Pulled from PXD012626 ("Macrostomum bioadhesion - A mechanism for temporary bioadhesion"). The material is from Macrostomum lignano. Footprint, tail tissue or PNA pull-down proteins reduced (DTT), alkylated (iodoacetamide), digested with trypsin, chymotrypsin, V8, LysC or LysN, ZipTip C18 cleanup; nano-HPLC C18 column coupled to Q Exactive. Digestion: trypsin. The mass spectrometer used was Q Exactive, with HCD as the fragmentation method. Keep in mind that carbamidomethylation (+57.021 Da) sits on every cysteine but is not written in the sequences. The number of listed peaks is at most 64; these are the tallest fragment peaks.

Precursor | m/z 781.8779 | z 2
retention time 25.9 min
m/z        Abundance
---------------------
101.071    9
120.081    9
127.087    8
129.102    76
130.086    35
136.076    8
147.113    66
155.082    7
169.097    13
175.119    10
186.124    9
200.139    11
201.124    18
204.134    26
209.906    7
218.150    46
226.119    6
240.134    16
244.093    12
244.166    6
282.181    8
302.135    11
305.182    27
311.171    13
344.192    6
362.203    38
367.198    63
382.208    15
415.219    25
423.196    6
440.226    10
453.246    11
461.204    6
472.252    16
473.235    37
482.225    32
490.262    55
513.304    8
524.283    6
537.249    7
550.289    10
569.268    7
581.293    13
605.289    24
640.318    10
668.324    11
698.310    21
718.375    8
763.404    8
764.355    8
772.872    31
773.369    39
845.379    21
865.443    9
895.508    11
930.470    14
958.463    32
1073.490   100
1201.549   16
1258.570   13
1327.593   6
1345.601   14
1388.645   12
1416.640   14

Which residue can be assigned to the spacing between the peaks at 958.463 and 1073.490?
The separation is 115.027, consistent with aspartate (D) at residue mass 115.027.

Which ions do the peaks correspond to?
y1 +K at 147.11, y2 +A at 218.15, y3 +S at 305.18, y4 +G at 362.20, y5 +Q at 490.26, y6 +D at 605.29, y7 +I at 718.38, y8 +F at 865.44, y11(2+) +REE at 640.32, b2 +GP at 155.08, b4 +ER at 440.23, b5 +E at 569.27, b6 +E at 698.31, b7 +F at 845.38, b7(2+) at 423.20, b8 +I at 958.46, b9 +D at 1073.49, b9(2+) at 537.25, b10 +Q at 1201.55, b11 +G at 1258.57, b12 +S at 1345.60, b13 +A at 1416.64, y1-18 at 129.10, y1-17 at 130.09, y2-18 at 200.14, y2-17 at 201.12, y4-18 at 344.19, y5-18 at 472.25, y5-17 at 473.24, b12-18 at 1327.59, a2 at 127.09, a8 at 930.47, a13 at 1388.65, precursor-18(2+) at 772.87, precursor-17(2+) at 773.37, int(DQ) at 244.09, Q immonium at 101.07, F immonium at 120.08

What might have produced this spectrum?
GPEREEFIDQGSAK
Posterior probability: 0.99
Other possibilities: none close

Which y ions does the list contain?
y1, y2, y3, y4, y5, y6, y7, y8 and y11.

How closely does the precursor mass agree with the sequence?
The error is +2.6 ppm, given a calculated m/z of 781.8759.

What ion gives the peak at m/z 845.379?
m/z 845.379 is assigned as b7, that is, the first 7 residues (GPEREEF), charge 1+.

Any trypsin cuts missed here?
No cut occurred after R4, so the count is 1.